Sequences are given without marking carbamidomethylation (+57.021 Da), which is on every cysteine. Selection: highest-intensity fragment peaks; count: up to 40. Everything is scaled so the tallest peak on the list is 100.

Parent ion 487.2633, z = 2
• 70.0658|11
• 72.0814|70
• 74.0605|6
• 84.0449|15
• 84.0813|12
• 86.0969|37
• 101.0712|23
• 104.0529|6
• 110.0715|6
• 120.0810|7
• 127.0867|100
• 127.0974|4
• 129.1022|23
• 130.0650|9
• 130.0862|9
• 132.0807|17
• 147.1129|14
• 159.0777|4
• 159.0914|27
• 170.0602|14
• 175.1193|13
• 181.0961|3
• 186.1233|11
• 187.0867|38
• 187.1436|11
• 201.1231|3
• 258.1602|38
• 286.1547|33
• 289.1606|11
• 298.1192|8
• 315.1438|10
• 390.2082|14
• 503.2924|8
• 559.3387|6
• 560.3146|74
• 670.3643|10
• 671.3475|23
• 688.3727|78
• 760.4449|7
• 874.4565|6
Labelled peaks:
y1 175.1193
y3 289.1606
y4 390.2082
y5 503.2924
y6 560.3146
y7 688.3727
y8 874.4565
b2 286.1547
y7-H2O 670.3643
y7-NH3 671.3475
a2 258.1602
int(TG) 159.0777
int(WQ) 315.1438
imm(V) 72.0814
imm(T) 74.0605
imm(Q-NH3) 84.0449
imm(L/I) 86.0969
imm(Q) 101.0712
imm(W) 159.0914
Peptide: VWQGLTGGR
Confidence in the match: 0.99
Also possible: none close
PTMs: none; Elemental formula: C43H68N14O12; Monoisotopic mass: 972.5141 Da; Error: -2.1 ppm; Bonds covered: 7 of 8; Neutral mass: 972.512 Da

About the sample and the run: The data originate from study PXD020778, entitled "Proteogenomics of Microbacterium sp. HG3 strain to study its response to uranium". Biological source: Microbacterium sp. Conditions of this sample: strain: HG3. The proteins had been digested by trypsin. The spectra were recorded on Q Exactive HF.